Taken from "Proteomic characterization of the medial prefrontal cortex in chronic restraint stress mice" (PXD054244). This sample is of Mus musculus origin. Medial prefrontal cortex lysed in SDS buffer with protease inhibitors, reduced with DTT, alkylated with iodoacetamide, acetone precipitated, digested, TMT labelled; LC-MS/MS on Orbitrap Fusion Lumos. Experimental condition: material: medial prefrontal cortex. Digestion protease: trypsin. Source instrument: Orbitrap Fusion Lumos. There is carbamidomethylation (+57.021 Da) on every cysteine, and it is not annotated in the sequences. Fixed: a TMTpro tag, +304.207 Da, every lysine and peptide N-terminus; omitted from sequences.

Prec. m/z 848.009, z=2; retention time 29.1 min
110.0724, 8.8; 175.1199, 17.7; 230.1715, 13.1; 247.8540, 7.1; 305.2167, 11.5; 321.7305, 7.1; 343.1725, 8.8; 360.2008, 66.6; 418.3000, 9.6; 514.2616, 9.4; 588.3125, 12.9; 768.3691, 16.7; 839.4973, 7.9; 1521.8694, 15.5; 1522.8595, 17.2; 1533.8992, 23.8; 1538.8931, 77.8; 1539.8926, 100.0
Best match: LKQEIDNAR (confidence 99%)
PTMs: only the fixed ones
Chemical formula: C61[13C]14H129N17[15N]4O22
Calculated mass: 1693.9972 Da
Share of listed intensity explained: 31%
Species: Mus musculus
Precursor neutral mass: 1694.003 Da
Order taken from the database: K2-E4, I5-D6, N7-A8
Annotated peaks:
mz,ion
175.1199,y1
305.2167,tag ion
343.1725,y3-NH3
360.2008,y3
418.3000,b1
588.3125,y5
839.4973,precursor-NH3++